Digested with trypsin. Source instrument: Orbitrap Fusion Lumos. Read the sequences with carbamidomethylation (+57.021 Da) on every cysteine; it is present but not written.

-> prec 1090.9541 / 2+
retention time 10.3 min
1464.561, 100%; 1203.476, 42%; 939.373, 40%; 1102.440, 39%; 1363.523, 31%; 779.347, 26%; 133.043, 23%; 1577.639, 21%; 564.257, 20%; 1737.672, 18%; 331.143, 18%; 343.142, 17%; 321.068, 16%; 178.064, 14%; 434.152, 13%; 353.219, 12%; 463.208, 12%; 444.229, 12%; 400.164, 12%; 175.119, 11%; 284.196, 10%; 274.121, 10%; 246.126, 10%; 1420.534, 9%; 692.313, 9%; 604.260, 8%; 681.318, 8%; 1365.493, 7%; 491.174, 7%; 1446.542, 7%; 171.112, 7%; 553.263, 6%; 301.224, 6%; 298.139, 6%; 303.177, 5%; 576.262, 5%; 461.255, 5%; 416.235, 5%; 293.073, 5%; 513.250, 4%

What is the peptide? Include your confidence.
LGLCCITCTYCSQTCQR
Certainty: 0.99

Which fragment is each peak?
175.119 y1; 303.177 y2; 463.208 y3; 564.257 y4; 692.313 y5; 779.347 y6; 939.373 y7; 1102.440 y8; 1203.476 y9; 1363.523 y10; 1464.561 y11; 1577.639 y12; 1737.672 y13; 171.112 b2; 284.196 b3; 444.229 b4; 604.260 b5; 1446.542 y11-H2O; 416.235 a4; 576.262 a5; 246.126 int LC-CO; 274.121 int LC; 293.073 int CC-CO; 321.068 int CC; 331.143 int GLC; 434.152 int LCC; 491.174 int GLCC; 133.043 imm(C(cam))

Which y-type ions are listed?
y1, y2, y3, y4, y5, y6, y7, y8, y9, y10, y11, y12 and y13.

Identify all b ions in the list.
b2, b3, b4 and b5.

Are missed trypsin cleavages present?
There are none.

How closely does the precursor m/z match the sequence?
The expected m/z is 1090.9543, making the error -0.2 ppm.